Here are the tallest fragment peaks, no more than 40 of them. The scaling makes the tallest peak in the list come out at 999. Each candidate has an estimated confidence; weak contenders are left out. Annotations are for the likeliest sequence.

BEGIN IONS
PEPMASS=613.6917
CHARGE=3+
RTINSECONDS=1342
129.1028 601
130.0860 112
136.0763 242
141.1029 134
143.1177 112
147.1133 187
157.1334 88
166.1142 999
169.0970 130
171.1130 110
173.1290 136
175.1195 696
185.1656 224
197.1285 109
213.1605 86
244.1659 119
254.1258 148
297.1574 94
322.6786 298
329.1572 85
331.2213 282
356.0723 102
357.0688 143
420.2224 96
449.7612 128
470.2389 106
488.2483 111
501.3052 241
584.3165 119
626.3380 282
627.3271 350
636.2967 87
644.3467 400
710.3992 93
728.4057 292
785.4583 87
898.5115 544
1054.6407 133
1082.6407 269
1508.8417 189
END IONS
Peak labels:
175.1195: y1
331.2213: y2
166.1142: y2²⁺
644.3467: y5
322.6786: y5²⁺
728.4057: b7
898.5115: b9
449.7612: b9²⁺
1082.6407: b11
1508.8417: b15
626.3380: y5-H2O
627.3271: y5-NH3
254.1258: b2-NH3
710.3992: b7-H2O
1054.6407: a11
143.1177: int. IG-CO
171.1130: int. IG
185.1656: int. LV-CO
213.1605: int. LV
470.2389: int. PTDR
Rank 1: NRLVSASIGLAIPTDRR, probability 0.90
Precursor mass error: +2.5 ppm
Intensity explained: 65%
Bond coverage: 6 of 16
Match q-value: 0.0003
Protein: Pyruvoyl-dependent arginine decarboxylase AaxB (pdaD, A0A0K2GIA2)
Protein positions: 78-94
Organism: Nitrospira moscoviensis
Measured neutral mass: 1838.053 Da
Residues the ladder does not order: N1-S7, I8-G9, L10-A11, P13-D15

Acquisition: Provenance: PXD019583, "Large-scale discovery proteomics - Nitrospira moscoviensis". The sample was sourced from Nitrospira moscoviensis. Experimental condition: strain: M-1; genome: NZ_CP011801.1; material: cells; medium: NOB mineral salts medium with nitrite; setting: membrane bioreactor, steady state; extract: membrane protein fraction (DDM solubilised). The digest was prepared with trypsin. The instrument was Q Exactive.